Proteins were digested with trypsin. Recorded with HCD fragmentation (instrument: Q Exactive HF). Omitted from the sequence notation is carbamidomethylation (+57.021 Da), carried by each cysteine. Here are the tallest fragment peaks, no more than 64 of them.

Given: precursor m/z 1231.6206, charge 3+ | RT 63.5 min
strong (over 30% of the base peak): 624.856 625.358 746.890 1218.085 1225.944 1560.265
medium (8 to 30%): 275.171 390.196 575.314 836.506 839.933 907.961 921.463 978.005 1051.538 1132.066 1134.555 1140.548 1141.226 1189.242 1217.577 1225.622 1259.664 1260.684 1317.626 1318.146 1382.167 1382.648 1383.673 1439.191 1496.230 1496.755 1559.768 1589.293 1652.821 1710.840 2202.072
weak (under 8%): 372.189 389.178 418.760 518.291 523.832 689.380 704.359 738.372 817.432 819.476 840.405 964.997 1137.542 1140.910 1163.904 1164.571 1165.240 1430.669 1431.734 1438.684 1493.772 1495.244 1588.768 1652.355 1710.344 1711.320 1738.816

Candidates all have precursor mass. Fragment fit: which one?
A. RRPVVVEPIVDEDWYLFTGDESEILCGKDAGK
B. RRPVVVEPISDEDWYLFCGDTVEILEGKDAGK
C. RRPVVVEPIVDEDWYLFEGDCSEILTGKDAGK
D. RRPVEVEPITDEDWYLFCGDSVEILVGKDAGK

Answer: B
Matched fragment ions of the b and y series: 8 for A, 25 for B, 8 for C and 5 for D.

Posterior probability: 0.99
Explained peaks: 746.890 [b13++], 1225.944 [precursor-NH3+++], 1218.085 [b20++ isotope], 1560.265 [b26++ isotope], 625.358 [b11++ isotope], 624.856 [b11++], 921.463 [b15++], 575.314 [y6], 978.005 [b16++], 1225.622 [precursor-H2O+++], 1217.577 [b20++], 390.196 [y4], 275.171 [y3], 1439.191 [b24++ isotope], 836.506 [b7], 1051.538 [b17++], 839.933 [b14++], 1259.664 [y12], 1382.167 [b23++], 1559.768 [b26++], 1317.626 [b22++], 1431.734 [y14], 1438.684 [b24++], 817.432 [y8], 704.359 [y7], 1495.244 [b25++], 1738.816 [y16], 689.380 [b12++], 819.476 [b7-NH3], 518.291 [y5], 738.372 [b13-NH3++], 418.760 [b7++], 523.832 [b9++], 372.189 [y4-H2O]